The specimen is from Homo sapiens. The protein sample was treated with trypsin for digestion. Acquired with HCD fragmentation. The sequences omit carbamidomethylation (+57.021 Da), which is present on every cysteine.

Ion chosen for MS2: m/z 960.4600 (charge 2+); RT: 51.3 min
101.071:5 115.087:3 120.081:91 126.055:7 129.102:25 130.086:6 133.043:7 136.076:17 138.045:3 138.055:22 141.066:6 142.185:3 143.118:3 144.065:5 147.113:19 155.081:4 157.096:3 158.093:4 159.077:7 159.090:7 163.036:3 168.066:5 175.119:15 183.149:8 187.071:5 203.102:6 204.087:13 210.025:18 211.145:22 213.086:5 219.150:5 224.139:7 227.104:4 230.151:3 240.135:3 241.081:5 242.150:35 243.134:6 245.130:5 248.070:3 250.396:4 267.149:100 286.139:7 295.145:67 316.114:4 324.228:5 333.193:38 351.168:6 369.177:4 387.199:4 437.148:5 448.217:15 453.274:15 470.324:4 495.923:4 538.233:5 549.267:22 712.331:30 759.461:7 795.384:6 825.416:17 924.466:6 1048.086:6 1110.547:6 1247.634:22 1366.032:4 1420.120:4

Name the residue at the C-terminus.
Lysine, written K.

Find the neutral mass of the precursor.
1918.905 Da, which is the difference m/z − 1.00728 multiplied by 2.

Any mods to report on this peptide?
No modifications to list.

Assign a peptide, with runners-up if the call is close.
FFVGTEEGEVIYTDWK
Est. probability: 99%

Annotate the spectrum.
147.113 y1
333.193 y2
448.217 y3
549.267 y4
712.331 y5
825.416 y6
1110.547 y9
295.145 b2
129.102 y1-H2O
130.086 y1-NH3
267.149 a2
141.066 internal-GT-H2O
157.096 internal-VG
159.077 internal-GT
187.071 internal-EG
286.139 internal-GEV
316.114 internal-EEG
120.081 immonium F
136.076 immonium Y
159.090 immonium W

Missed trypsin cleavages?
None.

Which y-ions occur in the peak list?
y1, y2, y3, y4, y5, y6 and y9.

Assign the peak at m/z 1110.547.
Ion y9 is the peak at m/z 1110.547: the last 9 residues (GEVIYTDWK), charge 1+.

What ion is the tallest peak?
At m/z 267.149 the ion is a2, which denotes the first 2 residues (FF), charge 1+, minus CO.